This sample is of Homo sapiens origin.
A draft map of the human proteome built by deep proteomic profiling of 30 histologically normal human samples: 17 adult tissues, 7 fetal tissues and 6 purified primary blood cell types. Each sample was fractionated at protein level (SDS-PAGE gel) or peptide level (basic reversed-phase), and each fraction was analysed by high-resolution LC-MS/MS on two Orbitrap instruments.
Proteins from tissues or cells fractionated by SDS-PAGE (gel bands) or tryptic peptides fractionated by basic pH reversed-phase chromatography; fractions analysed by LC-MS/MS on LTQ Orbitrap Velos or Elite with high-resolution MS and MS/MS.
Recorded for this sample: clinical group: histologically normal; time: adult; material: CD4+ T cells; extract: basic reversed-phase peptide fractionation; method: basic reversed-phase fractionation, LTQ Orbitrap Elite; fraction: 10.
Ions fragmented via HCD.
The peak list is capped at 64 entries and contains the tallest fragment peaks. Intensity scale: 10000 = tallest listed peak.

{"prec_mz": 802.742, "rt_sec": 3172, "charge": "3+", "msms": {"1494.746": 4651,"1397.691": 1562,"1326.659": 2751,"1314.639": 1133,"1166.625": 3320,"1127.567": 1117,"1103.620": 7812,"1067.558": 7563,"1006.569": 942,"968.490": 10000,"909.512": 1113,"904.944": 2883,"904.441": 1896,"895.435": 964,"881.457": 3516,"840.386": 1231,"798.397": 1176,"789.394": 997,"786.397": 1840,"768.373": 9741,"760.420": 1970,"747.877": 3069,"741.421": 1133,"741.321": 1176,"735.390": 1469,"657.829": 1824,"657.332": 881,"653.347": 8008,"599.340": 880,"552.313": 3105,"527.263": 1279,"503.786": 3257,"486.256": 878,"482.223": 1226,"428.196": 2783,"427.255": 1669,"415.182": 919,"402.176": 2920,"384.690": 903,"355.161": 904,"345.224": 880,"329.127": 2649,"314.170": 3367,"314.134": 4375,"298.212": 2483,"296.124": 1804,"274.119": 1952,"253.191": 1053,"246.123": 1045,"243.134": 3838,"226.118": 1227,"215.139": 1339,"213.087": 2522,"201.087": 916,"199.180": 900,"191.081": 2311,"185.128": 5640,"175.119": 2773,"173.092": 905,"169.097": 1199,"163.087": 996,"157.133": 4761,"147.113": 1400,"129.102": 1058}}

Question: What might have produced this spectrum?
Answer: ALLEATPDTPAC[+57.0215]VVSLN[+0.9840]GNHAVR
Probability: 99%
Could also be: none in contention

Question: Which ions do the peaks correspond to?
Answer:
157.133: a2+
169.097: internal-PA
173.092: internal-AT
175.119: y1+
185.128: b2+
201.087: internal-EA
213.087: internal-PD
215.139: internal-LE-CO
243.134: internal-LE
296.124: internal-TPD-H2O
298.212: b3+
314.134: internal-TPD
314.170: internal-LEA
329.127: internal-PAC[+57.0215]
345.224: y3+
384.690: y7++
415.182: internal-TPDT
427.255: b4+
428.196: internal-PAC[+57.0215]V
482.223: internal-PDTPA
527.263: internal-PAC[+57.0215]VV
599.340: b6+
653.347: y6+
747.877: y14++
768.373: y7+
789.394: y15-H2O++
798.397: y15++
881.457: y8+
895.435: y17-H2O++
904.441: y17++
904.944: y17++ M+1
968.490: y9+
1067.558: y10+
1166.625: y11+
1326.659: y12+
1397.691: y13+
1494.746: y14+

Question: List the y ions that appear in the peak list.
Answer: y1, y3, y6, y7, y8, y9, y10, y11, y12, y13, y14, y15 and y17.

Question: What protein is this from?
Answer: ATP-dependent 6-phosphofructokinase, platelet type (PFKP, Q01813), residues 332 to 354.

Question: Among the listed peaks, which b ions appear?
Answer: b2, b3, b4 and b6.